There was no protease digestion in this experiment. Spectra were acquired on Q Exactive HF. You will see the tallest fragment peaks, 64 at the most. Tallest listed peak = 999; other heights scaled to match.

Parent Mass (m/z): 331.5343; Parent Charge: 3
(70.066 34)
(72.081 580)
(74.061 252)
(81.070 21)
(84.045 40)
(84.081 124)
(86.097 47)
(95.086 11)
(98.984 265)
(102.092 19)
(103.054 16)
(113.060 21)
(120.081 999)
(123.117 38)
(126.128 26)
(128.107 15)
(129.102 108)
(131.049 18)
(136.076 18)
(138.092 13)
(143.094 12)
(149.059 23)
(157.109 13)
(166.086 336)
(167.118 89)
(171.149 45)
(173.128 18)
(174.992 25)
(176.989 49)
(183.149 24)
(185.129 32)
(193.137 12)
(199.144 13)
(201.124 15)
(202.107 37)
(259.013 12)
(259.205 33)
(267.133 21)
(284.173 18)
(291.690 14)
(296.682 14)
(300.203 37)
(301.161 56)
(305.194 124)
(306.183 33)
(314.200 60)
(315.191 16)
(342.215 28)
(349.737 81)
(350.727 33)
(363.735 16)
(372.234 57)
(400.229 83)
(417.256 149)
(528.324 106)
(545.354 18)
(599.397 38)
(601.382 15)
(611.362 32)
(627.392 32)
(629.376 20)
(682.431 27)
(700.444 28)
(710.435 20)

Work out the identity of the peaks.
| m/z | ion |
|---|---|
| 166.086 | y1 |
| 267.133 | y2 |
| 301.161 | b3 |
| 400.229 | b4 |
| 528.324 | b5 |
| 627.392 | b6 |
| 314.200 | b6²⁺ |
| 363.735 | b7²⁺ |
| 305.194 | b6-H2O²⁺ |
| 372.234 | a4 |
| 599.397 | a6 |
| 171.149 | VV-CO internal |
| 173.128 | VT-CO internal |
| 199.144 | VV internal |
| 201.124 | VT internal |
| 72.081 | Imm-V |
| 74.061 | Imm-T |
| 84.081 | Imm-K-NH3 |
| 120.081 | Imm-F |

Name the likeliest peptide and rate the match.
RSGVKVVTF - 0.99

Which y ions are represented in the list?
y1 and y2.

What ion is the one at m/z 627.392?
The peak at m/z 627.392 is b6: the first 6 residues (RSGVKV), charge 1+.